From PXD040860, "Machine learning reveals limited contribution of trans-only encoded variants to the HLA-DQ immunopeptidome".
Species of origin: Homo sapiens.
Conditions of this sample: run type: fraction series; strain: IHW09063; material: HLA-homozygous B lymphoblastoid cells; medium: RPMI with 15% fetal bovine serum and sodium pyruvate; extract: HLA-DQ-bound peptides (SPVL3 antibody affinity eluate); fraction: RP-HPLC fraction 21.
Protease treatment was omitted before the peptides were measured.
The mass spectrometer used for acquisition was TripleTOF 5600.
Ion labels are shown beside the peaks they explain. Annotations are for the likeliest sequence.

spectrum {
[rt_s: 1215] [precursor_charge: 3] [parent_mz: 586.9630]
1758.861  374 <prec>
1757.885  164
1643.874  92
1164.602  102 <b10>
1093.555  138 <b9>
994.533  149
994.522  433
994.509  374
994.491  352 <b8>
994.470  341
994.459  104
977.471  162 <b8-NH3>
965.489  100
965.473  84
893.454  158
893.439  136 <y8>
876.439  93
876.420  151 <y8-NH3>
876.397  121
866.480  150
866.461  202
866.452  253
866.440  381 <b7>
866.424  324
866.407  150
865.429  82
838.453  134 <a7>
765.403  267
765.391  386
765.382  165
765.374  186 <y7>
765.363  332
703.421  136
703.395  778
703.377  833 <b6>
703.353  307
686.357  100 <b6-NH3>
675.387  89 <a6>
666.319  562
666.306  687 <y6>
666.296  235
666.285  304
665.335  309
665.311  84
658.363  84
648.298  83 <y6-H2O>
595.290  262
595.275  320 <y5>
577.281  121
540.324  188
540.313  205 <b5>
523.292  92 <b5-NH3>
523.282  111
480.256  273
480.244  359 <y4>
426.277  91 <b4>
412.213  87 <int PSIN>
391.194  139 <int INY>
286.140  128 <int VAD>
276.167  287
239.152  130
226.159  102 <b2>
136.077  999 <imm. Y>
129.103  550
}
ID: KPSINYYQVADFKDA, 0.99
Chemical formula: C81H119N19O25; Calculated monoisotopic mass: 1757.8625 Da; Precursor mass error: +2.7 ppm; Explained intensity: 41%; Backbone bonds with an ion: 9 of 14; From protein: Ribonuclease T2 (RNASET2, O00584); Protein positions: 157-171; Organism: Homo sapiens; Order taken from the database: K1-P2, S3-I4, F12-A15